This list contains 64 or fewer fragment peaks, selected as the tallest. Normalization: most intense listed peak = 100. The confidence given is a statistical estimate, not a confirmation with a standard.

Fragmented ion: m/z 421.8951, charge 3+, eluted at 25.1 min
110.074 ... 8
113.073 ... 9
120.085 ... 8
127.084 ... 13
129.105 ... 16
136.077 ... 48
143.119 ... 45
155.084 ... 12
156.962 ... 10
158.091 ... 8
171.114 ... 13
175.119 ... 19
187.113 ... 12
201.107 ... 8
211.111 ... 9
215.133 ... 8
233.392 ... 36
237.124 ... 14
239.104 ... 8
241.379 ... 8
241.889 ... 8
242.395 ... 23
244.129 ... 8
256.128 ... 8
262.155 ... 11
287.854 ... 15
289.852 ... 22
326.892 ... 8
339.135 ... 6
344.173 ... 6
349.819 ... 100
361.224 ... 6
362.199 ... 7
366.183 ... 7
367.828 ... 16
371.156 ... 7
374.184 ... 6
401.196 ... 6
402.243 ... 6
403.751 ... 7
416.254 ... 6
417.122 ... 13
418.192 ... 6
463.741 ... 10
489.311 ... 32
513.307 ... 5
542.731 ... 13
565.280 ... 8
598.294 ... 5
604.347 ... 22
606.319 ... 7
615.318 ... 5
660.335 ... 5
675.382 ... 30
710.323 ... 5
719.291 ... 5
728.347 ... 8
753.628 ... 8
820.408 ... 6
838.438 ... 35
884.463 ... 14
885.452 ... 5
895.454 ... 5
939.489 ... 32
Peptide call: GIGPTYADKVSR
Confidence in the match: 99%
PTMs: none; Chemical formula: C55H90N16O18; Theoretical neutral mass: 1262.6619 Da; Mass error: +1.2 ppm; Explained intensity: 36%; Bonds covered: 9 of 11; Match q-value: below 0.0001; Protein match: Adenylosuccinate synthetase (purA, Q8NM16); Taxon: Corynebacterium glutamicum
Assigned peaks:
immonium Y	136.077
a2	143.119
y1-17	158.091
b2	171.114
y1	175.119
internal GPT	256.128
y2	262.155
y3	361.224
y4	489.311
y5	604.347
b7	660.335
y6	675.382
y7	838.438
b9-18	885.452
y8	939.489

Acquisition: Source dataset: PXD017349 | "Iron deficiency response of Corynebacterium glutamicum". Sample source (organism): Corynebacterium glutamicum ATCC 13032. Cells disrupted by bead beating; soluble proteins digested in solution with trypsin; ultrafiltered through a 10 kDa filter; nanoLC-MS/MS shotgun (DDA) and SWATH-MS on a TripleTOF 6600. Experimental condition: strain: ATCC 13032; genotype: wild type; material: cells; medium: glucose minimal medium; time: late exponential phase; treatment: regular iron; dose: 36 µM iron. The enzyme used for digestion was trypsin. For these measurements the instrument was TripleTOF 6600.